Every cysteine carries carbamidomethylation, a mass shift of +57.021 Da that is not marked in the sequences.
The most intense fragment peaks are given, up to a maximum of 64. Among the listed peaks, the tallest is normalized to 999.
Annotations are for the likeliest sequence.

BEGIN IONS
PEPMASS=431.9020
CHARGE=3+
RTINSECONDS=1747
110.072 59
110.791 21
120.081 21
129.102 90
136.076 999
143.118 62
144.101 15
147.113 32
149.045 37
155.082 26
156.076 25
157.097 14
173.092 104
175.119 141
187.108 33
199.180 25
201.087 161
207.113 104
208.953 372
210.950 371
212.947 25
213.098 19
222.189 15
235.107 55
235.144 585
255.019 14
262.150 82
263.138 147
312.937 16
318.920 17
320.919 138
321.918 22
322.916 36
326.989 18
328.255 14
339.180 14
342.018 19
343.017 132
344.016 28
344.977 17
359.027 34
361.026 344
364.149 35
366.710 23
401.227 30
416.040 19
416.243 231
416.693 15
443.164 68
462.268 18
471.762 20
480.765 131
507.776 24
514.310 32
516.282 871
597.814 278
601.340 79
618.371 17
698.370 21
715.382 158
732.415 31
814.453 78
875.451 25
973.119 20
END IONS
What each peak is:
m/z 175.12: y1 +R
m/z 262.15: y2 +S
m/z 618.37: y5 +SLR
m/z 732.42: y6 +N
m/z 366.71: y6++
m/z 416.24: y7++ +V
m/z 480.77: y8++ +E
m/z 516.28: y9++ +A
m/z 597.81: y10++ +Y
m/z 263.14: b2 +VY
m/z 401.23: y3-NH3
m/z 514.31: y4-NH3
m/z 601.34: y5-NH3
m/z 715.38: y6-NH3
m/z 814.45: y7-NH3
m/z 471.76: y8-H2O++
m/z 507.78: b9-H2O++
m/z 235.14: a2
m/z 173.09: internal AE-CO
m/z 201.09: internal AE
m/z 207.11: internal YA-CO
m/z 235.11: internal YA
m/z 364.15: internal YAE
m/z 136.08: Y immonium
Best hit: VYAEVNSLRSR
P(correct): 99%
Molecular formula: C55H92N18O18
Monoisotopic mass: 1292.6837 Da
Share of listed intensity explained: 66%
Backbone bonds with an ion: 8 of 10
Protein match: Casein kinase II subunit alpha' (CSNK2A2, P19784)
Residues: 12-22
Neutral mass: 1292.684 Da
Order taken from the database: S7-R9

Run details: The sample comes from Homo sapiens. The digestion used trypsin. Precursors were fragmented using HCD.